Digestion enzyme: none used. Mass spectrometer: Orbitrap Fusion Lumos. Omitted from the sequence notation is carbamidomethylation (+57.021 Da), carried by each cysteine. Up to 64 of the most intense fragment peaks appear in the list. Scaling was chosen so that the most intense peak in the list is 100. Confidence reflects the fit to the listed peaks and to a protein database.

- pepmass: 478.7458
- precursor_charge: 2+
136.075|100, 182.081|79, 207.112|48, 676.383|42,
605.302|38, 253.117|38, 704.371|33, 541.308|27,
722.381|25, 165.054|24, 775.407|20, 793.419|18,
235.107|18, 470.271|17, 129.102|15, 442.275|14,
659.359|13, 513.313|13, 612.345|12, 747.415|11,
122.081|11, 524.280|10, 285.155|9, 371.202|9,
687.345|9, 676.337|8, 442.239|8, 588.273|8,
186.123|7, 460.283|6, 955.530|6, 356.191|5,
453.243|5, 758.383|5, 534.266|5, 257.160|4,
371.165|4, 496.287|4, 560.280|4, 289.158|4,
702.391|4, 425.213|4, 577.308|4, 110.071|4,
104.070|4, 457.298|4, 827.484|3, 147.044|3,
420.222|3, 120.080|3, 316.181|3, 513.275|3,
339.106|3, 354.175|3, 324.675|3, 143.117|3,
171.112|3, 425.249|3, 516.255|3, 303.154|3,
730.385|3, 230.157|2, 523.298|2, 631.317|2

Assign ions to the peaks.
182.081 y1, 253.117 y2, 722.381 y7, 793.419 y8, 235.107 b2, 420.222 b4, 534.266 b5, 605.302 b6, 303.154 b6^2+, 704.371 b7, 775.407 b8, 516.255 b5-H2O, 588.273 b6-NH3, 687.345 b7-NH3, 758.383 b8-NH3, 207.112 a2, 577.308 a6, 747.415 a8, 143.117 internal-AV-CO, 171.112 internal-AV, 186.123 internal-GK, 257.160 internal-AGK, 285.155 internal-NAV, 356.191 internal-NAVA, 371.202 internal-AGKN, 136.075 imm(Y)

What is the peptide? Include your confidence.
{"YAGKNAVAY": "99%"}

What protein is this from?
Protein mono-ADP-ribosyltransferase PARP14 (PARP14, Q460N5, Homo sapiens), residues 1701 to 1709.